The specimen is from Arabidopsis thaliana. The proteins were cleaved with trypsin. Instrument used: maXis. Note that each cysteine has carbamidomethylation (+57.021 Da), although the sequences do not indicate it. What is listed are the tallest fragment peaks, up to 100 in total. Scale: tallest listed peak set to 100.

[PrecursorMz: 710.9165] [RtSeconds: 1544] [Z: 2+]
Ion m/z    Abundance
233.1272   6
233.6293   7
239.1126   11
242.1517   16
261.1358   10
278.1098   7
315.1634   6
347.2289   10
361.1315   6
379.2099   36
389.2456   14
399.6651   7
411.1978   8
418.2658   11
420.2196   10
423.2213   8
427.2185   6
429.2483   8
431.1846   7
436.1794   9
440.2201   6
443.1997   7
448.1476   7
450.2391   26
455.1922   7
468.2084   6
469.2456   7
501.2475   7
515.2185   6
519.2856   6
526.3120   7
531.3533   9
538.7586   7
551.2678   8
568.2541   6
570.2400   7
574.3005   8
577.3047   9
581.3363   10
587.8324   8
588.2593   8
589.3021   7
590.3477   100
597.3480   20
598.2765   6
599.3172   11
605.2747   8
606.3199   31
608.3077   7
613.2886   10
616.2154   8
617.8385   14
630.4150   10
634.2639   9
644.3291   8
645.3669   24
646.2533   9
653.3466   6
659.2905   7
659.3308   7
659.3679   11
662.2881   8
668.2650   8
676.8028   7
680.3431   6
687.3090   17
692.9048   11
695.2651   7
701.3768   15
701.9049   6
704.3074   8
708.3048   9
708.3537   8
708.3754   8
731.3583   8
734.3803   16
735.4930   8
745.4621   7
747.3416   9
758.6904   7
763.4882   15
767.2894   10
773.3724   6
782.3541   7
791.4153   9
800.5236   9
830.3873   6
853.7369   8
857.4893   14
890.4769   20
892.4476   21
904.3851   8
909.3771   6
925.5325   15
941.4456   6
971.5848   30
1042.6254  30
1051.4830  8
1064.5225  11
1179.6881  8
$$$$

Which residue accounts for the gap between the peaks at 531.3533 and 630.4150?
The gap equals 99.0617 and corresponds to valine (V), which has a residue mass of 99.0684.

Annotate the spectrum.
347.2289 is y3 +TVK; 418.2658 is y4 +A; 531.3533 is y5 +L; 630.4150 is y6 +V; 800.5236 is y8 +AV; 971.5848 is y10 +NG; 1042.6254 is y11 +A; 1179.6881 is y12 +H; 590.3477 is y12(2+); 242.1517 is b2 +LQ; 379.2099 is b3 +H; 450.2391 is b4 +A; 791.4153 is b8; 890.4769 is b9 +V; 581.3363 is y12-H2O(2+); 645.3669 is y13-H2O(2+); 701.9049 is precursor-H2O(2+)

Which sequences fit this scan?
LQHANGAVVLATVK
Reliability: secure

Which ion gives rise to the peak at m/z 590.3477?
The ion y12(2+) accounts for m/z 590.3477: the last 12 residues (HANGAVVLATVK), charge 2+.

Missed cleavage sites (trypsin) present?
There are none.

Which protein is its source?
Beta-adaptin-like protein A (BETAA-AD, Q9LDK9), residues 270 to 283; the same sequence is also encoded elsewhere (other genes: 4).